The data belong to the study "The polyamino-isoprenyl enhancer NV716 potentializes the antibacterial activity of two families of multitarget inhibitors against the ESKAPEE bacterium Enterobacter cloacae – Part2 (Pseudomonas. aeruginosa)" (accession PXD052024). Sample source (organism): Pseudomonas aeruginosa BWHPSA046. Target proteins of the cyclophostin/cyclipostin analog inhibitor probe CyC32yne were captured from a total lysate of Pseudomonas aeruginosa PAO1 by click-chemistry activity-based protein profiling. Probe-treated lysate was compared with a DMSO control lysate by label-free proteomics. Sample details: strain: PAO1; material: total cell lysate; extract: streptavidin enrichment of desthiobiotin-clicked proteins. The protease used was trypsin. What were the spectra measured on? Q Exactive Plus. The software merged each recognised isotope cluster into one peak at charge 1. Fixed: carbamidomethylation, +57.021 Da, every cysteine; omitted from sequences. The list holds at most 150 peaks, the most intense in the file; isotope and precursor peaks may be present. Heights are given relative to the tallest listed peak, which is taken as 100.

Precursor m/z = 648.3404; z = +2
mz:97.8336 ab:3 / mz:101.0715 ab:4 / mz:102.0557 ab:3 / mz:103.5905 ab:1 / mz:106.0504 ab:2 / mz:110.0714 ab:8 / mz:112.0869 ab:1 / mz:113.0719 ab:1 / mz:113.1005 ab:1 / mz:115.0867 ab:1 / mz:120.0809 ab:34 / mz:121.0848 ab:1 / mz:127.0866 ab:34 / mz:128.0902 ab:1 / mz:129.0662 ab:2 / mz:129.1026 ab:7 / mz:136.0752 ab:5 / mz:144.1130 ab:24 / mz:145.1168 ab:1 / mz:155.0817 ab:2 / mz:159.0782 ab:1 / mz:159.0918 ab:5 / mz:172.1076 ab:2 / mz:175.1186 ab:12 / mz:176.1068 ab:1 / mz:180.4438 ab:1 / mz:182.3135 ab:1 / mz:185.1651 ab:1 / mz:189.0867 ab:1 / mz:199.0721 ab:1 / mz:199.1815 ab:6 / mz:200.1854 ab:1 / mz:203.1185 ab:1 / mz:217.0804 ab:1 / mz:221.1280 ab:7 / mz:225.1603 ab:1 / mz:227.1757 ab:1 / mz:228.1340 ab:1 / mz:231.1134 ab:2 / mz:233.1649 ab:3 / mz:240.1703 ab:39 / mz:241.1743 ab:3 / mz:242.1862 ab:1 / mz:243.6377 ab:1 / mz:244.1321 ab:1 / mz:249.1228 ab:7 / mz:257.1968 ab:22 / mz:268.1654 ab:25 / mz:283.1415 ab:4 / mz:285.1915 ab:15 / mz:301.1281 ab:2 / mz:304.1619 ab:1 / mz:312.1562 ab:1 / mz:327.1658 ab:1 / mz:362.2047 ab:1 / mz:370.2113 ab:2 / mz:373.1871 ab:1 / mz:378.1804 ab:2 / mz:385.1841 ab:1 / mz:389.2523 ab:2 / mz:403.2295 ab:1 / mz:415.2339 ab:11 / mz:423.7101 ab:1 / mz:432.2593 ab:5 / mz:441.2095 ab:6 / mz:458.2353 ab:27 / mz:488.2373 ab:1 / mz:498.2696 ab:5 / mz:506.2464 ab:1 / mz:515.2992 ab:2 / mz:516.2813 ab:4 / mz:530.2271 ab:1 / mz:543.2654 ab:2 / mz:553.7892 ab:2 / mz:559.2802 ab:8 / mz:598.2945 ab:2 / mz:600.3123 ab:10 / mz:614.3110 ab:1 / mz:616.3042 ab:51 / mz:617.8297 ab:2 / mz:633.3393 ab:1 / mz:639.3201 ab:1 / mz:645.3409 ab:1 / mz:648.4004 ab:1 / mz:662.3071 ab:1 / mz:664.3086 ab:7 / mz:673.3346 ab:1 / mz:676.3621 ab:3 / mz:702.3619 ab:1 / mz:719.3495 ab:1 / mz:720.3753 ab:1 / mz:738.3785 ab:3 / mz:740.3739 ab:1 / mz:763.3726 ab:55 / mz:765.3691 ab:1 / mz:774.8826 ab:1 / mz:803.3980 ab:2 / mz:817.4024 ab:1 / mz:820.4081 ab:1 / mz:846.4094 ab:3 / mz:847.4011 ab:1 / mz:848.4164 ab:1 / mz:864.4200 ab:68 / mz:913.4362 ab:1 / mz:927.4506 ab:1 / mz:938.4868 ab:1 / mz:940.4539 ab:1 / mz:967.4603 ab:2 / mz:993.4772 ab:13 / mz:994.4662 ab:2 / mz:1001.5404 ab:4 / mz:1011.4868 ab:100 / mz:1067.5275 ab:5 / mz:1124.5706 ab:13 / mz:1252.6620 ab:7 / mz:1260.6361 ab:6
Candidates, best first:
1. K[+43.0058]LFTFGTPGER [strong, 85%]
Calculated mass: 1294.6670 Da | Precursor mass error: -0.6 ppm | Precursor neutral mass: 1294.666 Da | Order not shown by the fragments: P8-G9
Assignments: 175.12 (y1), 304.16 (y2), 458.24 (y4), 559.28 (y5), 616.30 (y6), 763.37 (y7), 864.42 (y8), 1011.49 (y9), 506.25 (y9 2+), 1124.57 (y10), 285.19 (b2), 432.26 (b3), 441.21 (y4-NH3), 598.29 (y6-H2O), 373.19 (y7-H2O 2+), 846.41 (y8-H2O), 847.40 (y8-NH3), 423.71 (y8-H2O 2+), 993.48 (y9-H2O), 994.47 (y9-NH3), 553.79 (y10-H2O 2+), 268.17 (b2-NH3), 415.23 (b3-NH3), 515.30 (b4-H2O), 516.28 (b4-NH3), 720.38 (b6-NH3), 144.11 (a1), 257.20 (a2), 127.09 (PG-CO internal), 155.08 (PG internal), 221.13 (FT-CO internal), 231.11 (FT-H2O internal), 249.12 (FT internal), 362.20 (LFT internal), 102.06 (E immonium), 112.09 (R-NH3 immonium), 120.08 (F immonium), 121.08 (F immonium M+1), 128.09 (PG-CO internal M+1), 145.12 (a1 M+1)